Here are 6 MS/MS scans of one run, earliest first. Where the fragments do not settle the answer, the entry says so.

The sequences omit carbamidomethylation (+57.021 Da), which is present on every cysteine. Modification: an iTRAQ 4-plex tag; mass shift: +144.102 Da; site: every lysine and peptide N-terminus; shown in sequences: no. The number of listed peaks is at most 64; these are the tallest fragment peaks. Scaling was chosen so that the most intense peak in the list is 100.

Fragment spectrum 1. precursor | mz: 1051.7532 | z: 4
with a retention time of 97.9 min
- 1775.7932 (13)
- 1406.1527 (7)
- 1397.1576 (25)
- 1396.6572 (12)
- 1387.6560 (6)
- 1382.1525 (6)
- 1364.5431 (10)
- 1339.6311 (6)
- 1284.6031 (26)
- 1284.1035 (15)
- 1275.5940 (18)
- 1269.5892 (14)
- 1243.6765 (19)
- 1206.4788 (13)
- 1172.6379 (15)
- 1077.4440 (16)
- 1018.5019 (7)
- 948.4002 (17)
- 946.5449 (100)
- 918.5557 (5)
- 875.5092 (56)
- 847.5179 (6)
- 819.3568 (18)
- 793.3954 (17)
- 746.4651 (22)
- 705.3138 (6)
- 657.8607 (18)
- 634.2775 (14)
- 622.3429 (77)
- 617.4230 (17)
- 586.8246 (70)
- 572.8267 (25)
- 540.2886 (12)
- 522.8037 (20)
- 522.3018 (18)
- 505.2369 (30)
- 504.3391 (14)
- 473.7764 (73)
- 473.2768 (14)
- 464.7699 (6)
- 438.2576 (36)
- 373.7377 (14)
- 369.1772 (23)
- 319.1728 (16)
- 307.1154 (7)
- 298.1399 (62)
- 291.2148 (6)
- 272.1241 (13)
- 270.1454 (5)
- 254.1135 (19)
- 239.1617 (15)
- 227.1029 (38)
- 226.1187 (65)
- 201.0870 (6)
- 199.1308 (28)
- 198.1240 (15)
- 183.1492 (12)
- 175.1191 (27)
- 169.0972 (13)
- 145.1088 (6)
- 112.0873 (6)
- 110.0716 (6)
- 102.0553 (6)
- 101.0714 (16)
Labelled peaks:
* 175.1191 = y1
* 319.1728 = y3
* 505.2369 = y5
* 634.2775 = y6
* 705.3138 = y7
* 819.3568 = y8
* 948.4002 = y9
* 1077.4440 = y10
* 1206.4788 = y11
* 504.3391 = b2
* 617.4230 = b3
* 746.4651 = b4
* 373.7377 = b4^2
* 875.5092 = b5
* 438.2576 = b5^2
* 946.5449 = b6
* 473.7764 = b6^2
* 522.3018 = b7^2
* 1172.6379 = b8
* 586.8246 = b8^2
* 1243.6765 = b9
* 622.3429 = b9^2
* 657.8607 = b10^2
* 1284.1035 = y25-H3PO4^2
* 1396.6572 = y27-H3PO4^2
* 464.7699 = b6-H2O^2
* 847.5179 = a5
* 918.5557 = a6
* 169.0972 = AP internal
* 198.1240 = PQ-CO internal
* 201.0870 = EA internal
* 226.1187 = PQ internal
* 227.1029 = PE internal
* 254.1135 = EAA-H2O internal
* 272.1241 = EAA internal
* 298.1399 = EAP internal
* 369.1772 = APEA internal
* 540.2886 = PSQAR internal
* 101.0714 = Q immonium
* 102.0553 = E immonium
* 112.0873 = R-NH3 immonium
* 145.1088 = whole tag
* 522.8037 = b7^2 iso1
* 1284.6031 = y25-H3PO4^2 iso1
* 1397.1576 = y27-H3PO4^2 iso1
Plausible peptides:
  SKIEEAPEAAPQPSQARPSS(+79.97)PISLSAEEENAEGEGSR [low, 50%]
  SKIEEAPEAAPQPS(+79.97)QARPSSPISLSAEEENAEGEGSR [very low, 15%]
  SKIEEAPEAAPQPSQARPSSPIS(+79.97)LSAEEENAEGEGSR [very low, 15%]
  SKIEEAPEAAPQPSQARPS(+79.97)SPISLSAEEENAEGEGSR [very low, 15%]
Positional isomers that this scan does not fully resolve.
Protein: SWI/SNF-related matrix-associated actin-dependent regulator of chromatin subfamily A containing DEAD/H box 1 (Smarcad1, Q04692)

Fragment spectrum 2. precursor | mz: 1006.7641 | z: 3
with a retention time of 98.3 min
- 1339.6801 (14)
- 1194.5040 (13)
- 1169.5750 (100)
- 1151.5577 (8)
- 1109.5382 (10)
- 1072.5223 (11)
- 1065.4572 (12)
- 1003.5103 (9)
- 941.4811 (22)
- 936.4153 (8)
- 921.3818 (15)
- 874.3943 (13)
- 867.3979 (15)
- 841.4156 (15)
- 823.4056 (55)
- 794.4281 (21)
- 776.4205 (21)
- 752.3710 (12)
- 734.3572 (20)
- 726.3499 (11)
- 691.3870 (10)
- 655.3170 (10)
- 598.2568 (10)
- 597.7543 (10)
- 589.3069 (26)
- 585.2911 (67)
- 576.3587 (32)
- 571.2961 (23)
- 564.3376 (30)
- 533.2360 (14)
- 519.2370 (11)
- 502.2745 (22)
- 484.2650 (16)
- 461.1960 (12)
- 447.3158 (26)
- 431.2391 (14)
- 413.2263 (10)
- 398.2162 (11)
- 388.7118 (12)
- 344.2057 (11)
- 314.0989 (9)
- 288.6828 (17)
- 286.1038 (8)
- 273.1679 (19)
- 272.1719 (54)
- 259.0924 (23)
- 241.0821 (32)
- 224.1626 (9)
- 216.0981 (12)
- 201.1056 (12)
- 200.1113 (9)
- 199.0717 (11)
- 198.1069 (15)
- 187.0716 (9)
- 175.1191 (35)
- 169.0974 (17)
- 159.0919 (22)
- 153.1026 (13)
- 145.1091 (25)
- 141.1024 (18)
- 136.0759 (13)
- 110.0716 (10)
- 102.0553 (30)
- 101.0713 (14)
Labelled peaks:
* 175.1191 = y1
* 447.3158 = y2
* 224.1626 = y2^2
* 576.3587 = y3
* 288.6828 = y3^2
* 691.3870 = y4
* 941.4811 = y6
* 1072.5223 = y7
* 1169.5750 = y8
* 585.2911 = y8^2
* 1339.6801 = y10
* 273.1679 = b1
* 344.2057 = b2
* 431.2391 = b3
* 502.2745 = b4
* 589.3069 = b5
* 752.3710 = b6
* 867.3979 = b7
* 1151.5577 = y8-H2O
* 726.3499 = y11-NH3^2
* 413.2263 = b3-H2O
* 484.2650 = b4-H2O
* 571.2961 = b5-H2O
* 734.3572 = b6-H2O
* 936.4153 = b8-H3PO4
* 1065.4572 = b9-H3PO4
* 1194.5040 = b10-H3PO4
* 187.0716 = EG internal
* 241.0821 = EE-H2O internal
* 259.0924 = EE internal
* 101.0713 = Q immonium
* 102.0553 = E immonium
* 136.0759 = Y immonium
* 145.1091 = whole tag
Plausible peptides:
  QASASYDS(+79.97)EEEEEGLPMSYDEKR [very high, 99%]
Mods: phosphorylation on S8
Backbone bonds with an ion: 15 of 22
Protein: Bromodomain-containing protein 3 (Brd3, Q8K2F0)

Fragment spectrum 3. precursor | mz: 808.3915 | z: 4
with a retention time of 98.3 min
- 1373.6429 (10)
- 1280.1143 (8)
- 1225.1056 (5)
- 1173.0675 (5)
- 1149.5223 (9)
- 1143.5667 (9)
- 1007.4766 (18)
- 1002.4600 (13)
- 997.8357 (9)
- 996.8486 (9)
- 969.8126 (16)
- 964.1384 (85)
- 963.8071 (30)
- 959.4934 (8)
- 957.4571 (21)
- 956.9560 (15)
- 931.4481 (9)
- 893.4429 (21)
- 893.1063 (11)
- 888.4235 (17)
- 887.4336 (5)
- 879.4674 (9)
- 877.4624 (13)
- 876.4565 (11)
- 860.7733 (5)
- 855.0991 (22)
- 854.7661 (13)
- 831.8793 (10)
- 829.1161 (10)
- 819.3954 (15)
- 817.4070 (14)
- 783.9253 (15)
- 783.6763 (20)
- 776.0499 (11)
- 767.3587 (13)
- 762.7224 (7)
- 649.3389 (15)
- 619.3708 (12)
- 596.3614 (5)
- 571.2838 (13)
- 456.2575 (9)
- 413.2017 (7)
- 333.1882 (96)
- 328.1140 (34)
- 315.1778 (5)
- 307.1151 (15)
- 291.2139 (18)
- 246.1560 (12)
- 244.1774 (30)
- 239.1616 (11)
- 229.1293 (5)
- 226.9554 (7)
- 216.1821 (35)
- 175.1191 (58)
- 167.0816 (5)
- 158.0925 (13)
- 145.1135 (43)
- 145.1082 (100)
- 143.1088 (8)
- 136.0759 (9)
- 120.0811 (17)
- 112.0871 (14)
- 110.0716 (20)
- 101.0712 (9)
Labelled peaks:
* 175.1191 = y1
* 246.1560 = y2
* 333.1882 = y3
* 819.3954 = y8
* 887.4336 = y22^3
* 244.1774 = b1
* 456.2575 = b3
* 571.2838 = b4
* 158.0925 = y1-NH3
* 229.1293 = y2-NH3
* 315.1778 = y3-H2O
* 888.4235 = y9-H3PO4
* 1002.4600 = y11-H3PO4
* 1149.5223 = y12-H3PO4
* 767.3587 = y15-H3PO4^2
* 831.8793 = y16-H3PO4^2
* 956.9560 = y18-H3PO4^2
* 1007.4766 = y19-H3PO4^2
* 1143.5667 = y20-H3PO4^2
* 1225.1056 = y21-H3PO4^2
* 216.1821 = a1
* 328.1140 = PDD internal
* 876.4565 = PDDIYK internal
* 101.0712 = Q immonium
* 110.0716 = H immonium
* 112.0871 = R-NH3 immonium
* 120.0811 = F immonium
* 136.0759 = Y immonium
* 145.1082 = whole tag
* 957.4571 = y18-H3PO4^2 iso1
Plausible peptides:
  VPDDIYKTHLENNRFGGS(+79.97)GSQVDSAR [high, 95%]
Mods: phosphorylation on S18
Backbone bonds with an ion: 7 of 25
Protein: 26S proteasome non-ATPase regulatory subunit 2 (Psmd2, Q8VDM4)

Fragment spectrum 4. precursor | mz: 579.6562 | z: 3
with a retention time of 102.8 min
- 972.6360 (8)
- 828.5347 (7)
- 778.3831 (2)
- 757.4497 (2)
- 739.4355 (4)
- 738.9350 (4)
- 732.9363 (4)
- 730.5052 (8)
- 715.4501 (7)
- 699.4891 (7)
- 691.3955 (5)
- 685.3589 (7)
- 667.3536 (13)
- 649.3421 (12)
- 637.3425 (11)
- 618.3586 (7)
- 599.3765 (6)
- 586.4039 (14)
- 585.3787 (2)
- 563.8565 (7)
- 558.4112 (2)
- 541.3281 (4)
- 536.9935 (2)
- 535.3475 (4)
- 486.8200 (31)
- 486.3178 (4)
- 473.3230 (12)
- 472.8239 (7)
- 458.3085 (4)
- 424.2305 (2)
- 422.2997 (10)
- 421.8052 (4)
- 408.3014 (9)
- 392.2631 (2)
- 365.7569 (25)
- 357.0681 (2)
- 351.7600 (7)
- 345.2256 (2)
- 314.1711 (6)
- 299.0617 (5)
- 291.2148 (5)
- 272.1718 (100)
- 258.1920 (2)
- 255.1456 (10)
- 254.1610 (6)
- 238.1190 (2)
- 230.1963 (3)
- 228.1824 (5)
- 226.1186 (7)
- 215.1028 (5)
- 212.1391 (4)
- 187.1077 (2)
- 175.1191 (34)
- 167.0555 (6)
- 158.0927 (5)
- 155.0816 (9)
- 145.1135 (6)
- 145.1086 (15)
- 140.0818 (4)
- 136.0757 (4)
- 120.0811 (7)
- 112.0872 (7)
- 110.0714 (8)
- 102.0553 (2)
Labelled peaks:
* 175.1191 = y1
* 272.1718 = y2
* 258.1920 = b1
* 345.2256 = b2
* 458.3085 = b3
* 730.5052 = b4
* 365.7569 = b4^2
* 422.2997 = b5^2
* 972.6360 = b6
* 486.8200 = b6^2
* 535.3475 = b7^2
* 563.8565 = b8^2
* 599.3765 = b9^2
* 158.0927 = y1-NH3
* 254.1610 = y2-H2O
* 255.1456 = y2-NH3
* 667.3536 = y7-H3PO4
* 691.3955 = y12-H3PO4^2
* 732.9363 = b12-H3PO4^2
* 230.1963 = a1
* 155.0816 = PG internal
* 226.1186 = PGA internal
* 473.3230 = SLK internal
* 586.4039 = SLKI internal
* 102.0553 = E immonium
* 112.0872 = R-NH3 immonium
* 145.1086 = whole tag
Plausible peptides:
  LSLKIEPGAST(+79.97)PR [high, 90%]
  LSLKIEPGAS(+79.97)TPR [very low, 5%]
Positional isomers that this scan does not fully resolve.
Mods: phosphorylation on T11
Backbone bonds with an ion: 11 of 12
Protein: Ras-specific guanine nucleotide-releasing factor RalGPS2 (Ralgps2, Q9ERD6)

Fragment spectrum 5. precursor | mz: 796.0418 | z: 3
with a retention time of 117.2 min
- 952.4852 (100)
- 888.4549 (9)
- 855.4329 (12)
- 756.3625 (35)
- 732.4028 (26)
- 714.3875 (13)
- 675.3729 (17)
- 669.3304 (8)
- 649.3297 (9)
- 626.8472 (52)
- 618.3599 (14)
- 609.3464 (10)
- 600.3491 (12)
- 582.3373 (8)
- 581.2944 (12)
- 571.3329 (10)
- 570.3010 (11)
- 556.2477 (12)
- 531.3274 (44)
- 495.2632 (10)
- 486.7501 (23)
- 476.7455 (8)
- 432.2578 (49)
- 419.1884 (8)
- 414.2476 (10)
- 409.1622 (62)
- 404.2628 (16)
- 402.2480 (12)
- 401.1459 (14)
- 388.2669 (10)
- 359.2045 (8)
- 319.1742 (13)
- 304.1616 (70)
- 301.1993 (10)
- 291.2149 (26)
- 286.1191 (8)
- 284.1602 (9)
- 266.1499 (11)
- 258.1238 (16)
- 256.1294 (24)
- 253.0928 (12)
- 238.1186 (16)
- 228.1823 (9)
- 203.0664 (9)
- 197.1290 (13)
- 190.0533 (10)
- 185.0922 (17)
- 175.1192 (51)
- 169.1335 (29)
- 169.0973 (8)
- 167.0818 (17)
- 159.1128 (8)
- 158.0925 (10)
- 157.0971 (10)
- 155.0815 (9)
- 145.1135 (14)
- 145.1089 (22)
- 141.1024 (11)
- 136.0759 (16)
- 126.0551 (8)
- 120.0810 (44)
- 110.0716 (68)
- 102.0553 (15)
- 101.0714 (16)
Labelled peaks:
* 175.1192 = y1
* 304.1616 = y2
* 419.1884 = y3
* 556.2477 = y4
* 669.3304 = y5
* 756.3625 = y6
* 855.4329 = y7
* 952.4852 = y8
* 476.7455 = y8^2
* 319.1742 = b2
* 432.2578 = b3
* 531.3274 = b4
* 618.3599 = b5
* 732.4028 = b6
* 158.0925 = y1-NH3
* 414.2476 = b3-H2O
* 600.3491 = b5-H2O
* 714.3875 = b6-H2O
* 888.4549 = b8-H3PO4
* 404.2628 = a3
* 169.1335 = VP-CO internal
* 197.1290 = VP internal
* 203.0664 = DS internal
* 253.0928 = HD internal
* 266.1499 = SVP-H2O internal
* 284.1602 = SVP internal
* 649.3297 = PVSLHD internal
* 102.0553 = E immonium
* 110.0716 = H immonium
* 120.0810 = F immonium
* 145.1089 = whole tag
Plausible peptides:
  SSIVSNSS(+79.97)FDSVPVSLHDER [low, 45%]
  SSIVSNS(+79.97)SFDSVPVSLHDER [very low, 30%]
  SSIVSNSSFDS(+79.97)VPVSLHDER [very low, 25%]
Positional isomers that this scan does not fully resolve.
Protein: Rap guanine nucleotide exchange factor 2 (Rapgef2, Q8CHG7)

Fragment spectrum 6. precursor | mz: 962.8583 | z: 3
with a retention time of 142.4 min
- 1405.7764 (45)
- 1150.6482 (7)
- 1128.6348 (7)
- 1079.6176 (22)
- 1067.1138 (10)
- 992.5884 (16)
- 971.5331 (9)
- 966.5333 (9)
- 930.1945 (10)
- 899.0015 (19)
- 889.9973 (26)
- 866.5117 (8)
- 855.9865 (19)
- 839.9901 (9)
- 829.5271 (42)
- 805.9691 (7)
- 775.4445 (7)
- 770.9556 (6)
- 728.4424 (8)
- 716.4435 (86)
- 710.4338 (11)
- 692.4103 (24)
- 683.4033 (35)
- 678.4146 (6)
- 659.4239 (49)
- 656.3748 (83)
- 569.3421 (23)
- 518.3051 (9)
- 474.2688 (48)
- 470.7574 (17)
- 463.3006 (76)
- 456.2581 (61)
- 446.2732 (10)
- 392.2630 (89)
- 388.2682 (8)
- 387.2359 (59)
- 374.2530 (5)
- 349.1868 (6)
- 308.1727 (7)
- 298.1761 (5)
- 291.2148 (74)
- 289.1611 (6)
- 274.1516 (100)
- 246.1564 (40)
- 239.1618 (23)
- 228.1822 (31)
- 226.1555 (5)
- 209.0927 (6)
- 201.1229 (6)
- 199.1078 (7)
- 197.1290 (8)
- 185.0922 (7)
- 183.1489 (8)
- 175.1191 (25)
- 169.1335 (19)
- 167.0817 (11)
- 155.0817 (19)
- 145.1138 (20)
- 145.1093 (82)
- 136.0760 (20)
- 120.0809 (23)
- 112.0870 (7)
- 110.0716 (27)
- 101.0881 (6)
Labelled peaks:
* 291.2148 = y1
* 392.2630 = y2
* 463.3006 = y3
* 659.4239 = y5
* 716.4435 = y6
* 829.5271 = y7
* 992.5884 = y8
* 1079.6176 = y9
* 1150.6482 = y10
* 1405.7764 = y13
* 1067.1138 = y19^2
* 274.1516 = b1
* 387.2359 = b2
* 474.2688 = b3
* 374.2530 = y2-H2O
* 456.2581 = b3-H2O
* 569.3421 = b4-H2O
* 656.3748 = b5-H3PO4
* 866.5117 = b7-H3PO4
* 692.4103 = b11-H3PO4^2
* 899.0015 = b16-H3PO4^2
* 246.1564 = a1
* 446.2732 = a3
* 930.1945 = precursor-H3PO4^3
* 155.0817 = GP internal
* 167.0817 = PS-H2O internal
* 169.1335 = PV-CO internal
* 185.0922 = PS internal
* 197.1290 = PV internal
* 201.1229 = LS internal
* 518.3051 = TGSK internal
* 728.4424 = PITGSK internal
* 136.0760 = Y immonium
* 145.1093 = whole tag
Plausible peptides:
  ELSLS(+79.97)PITGSKPSAASYLGPVATK [very high, 98%]
Mods: phosphorylation on S5
Backbone bonds with an ion: 14 of 23
Protein: Protein Wiz (Wiz, O88286)

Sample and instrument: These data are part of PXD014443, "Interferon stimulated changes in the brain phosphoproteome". Source species: Mus musculus. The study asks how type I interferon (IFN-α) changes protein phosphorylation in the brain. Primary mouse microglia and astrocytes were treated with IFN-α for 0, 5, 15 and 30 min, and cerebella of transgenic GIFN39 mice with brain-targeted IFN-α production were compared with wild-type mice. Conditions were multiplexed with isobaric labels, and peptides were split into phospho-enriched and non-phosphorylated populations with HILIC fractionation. Digest: trypsin. Note that the instrument was Q Exactive.